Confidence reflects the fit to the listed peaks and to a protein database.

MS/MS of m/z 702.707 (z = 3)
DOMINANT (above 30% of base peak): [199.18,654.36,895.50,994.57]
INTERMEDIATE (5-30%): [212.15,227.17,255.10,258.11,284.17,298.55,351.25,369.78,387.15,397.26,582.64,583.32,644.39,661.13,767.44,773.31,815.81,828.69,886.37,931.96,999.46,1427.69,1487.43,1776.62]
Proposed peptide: LIQ[+0.9840]EQEQELVGALAADLHK (0.40); alternatively LIQEQ[+0.9840]EQELVGALAADLHK (0.35); alternatively LIQEQEQ[+0.9840]ELVGALAADLHK (0.25)
Too few site-determining ions to place the modification firmly.
Protein's organism: Homo sapiens
Matched peaks, taking the likeliest candidate: y9 at 895.50; a2 at 199.18; y6 at 654.36; y10 at 994.57; b8 at 999.46; y5 at 583.32; internal-EQ at 258.11; y7 at 767.44; y17-NH3++ at 931.96; y3 at 397.26; b2 at 227.17; y2 at 284.17; internal-Q[+0.9840]EQ at 387.15

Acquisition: The sample is from Homo sapiens. Recorded for this sample: run type: fraction series; strain: MHCC97H; material: cells; health: hepatocellular carcinoma; method: Q Exactive, data-dependent LC-MS/MS; fraction: fraction 3. Fragmentation used: HCD.